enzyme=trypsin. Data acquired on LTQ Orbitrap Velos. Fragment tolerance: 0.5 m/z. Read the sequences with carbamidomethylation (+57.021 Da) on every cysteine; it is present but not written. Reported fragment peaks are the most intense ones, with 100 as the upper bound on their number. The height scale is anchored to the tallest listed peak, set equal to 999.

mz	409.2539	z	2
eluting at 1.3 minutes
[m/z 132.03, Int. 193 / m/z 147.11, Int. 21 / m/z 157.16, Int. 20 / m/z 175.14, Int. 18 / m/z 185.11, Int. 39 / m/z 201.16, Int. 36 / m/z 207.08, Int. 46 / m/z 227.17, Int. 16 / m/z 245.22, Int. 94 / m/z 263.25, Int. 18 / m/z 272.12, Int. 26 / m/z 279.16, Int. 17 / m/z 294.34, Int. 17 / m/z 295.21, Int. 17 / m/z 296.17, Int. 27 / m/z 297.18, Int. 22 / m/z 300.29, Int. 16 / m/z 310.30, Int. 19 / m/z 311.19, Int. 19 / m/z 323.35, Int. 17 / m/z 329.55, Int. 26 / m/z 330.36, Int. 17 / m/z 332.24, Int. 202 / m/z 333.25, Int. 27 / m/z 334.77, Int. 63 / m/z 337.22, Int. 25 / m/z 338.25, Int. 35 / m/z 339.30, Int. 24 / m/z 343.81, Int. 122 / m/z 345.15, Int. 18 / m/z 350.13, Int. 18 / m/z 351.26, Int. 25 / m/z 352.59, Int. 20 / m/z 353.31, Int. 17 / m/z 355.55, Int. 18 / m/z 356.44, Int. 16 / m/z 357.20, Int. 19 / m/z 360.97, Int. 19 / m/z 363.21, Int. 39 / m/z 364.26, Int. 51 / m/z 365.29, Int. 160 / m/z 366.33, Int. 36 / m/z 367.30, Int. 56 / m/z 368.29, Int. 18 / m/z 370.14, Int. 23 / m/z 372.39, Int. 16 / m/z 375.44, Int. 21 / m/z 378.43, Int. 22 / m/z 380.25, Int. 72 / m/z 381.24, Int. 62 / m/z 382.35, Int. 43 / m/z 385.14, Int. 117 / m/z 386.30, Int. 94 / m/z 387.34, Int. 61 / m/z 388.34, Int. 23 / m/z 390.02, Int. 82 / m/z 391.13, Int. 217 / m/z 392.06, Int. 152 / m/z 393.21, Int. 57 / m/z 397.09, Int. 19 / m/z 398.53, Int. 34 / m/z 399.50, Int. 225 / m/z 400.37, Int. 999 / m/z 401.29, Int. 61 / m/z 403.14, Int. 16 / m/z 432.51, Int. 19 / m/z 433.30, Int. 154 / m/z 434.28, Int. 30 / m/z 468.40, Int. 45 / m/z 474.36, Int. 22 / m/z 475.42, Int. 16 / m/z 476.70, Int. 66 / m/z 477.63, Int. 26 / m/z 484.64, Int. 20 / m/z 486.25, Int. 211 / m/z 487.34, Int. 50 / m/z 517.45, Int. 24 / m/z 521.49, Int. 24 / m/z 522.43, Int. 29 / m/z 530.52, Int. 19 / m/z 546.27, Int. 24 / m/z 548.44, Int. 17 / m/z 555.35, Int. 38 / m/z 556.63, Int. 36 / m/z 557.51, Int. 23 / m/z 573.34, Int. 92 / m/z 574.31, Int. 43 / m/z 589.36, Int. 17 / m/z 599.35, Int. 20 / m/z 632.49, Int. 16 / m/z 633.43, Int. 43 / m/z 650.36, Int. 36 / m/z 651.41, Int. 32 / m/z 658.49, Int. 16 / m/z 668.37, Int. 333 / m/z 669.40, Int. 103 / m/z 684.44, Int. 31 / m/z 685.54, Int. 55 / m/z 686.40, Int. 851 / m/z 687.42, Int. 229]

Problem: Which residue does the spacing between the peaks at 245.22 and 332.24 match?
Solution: They sit 87.02 apart, and that matches serine (S) (residue mass 87.03).

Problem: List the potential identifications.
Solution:
1. LASLTSLI	99%

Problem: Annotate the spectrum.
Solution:
m/z 132.03: y(1)+
m/z 157.16: a(2)+
m/z 185.11: b(2)+
m/z 245.22: y(2)+
m/z 272.12: b(3)+
m/z 332.24: y(3)+
m/z 367.30: b(4)-H2O+
m/z 368.29: b(4)-H2O+ isotope
m/z 385.14: b(4)+
m/z 400.37: precursor-H2O++
m/z 433.30: y(4)+
m/z 434.28: y(4)+ isotope
m/z 486.25: b(5)+
m/z 487.34: b(5)+ isotope
m/z 546.27: y(5)+
m/z 555.35: b(6)-H2O+
m/z 573.34: b(6)+
m/z 574.31: b(6)+ isotope
m/z 633.43: y(6)+
m/z 668.37: b(7)-H2O+
m/z 669.40: b(7)-H2O+ isotope
m/z 686.40: b(7)+
m/z 687.42: b(7)+ isotope

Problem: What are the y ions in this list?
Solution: y1, y2, y3, y4, y5 and y6.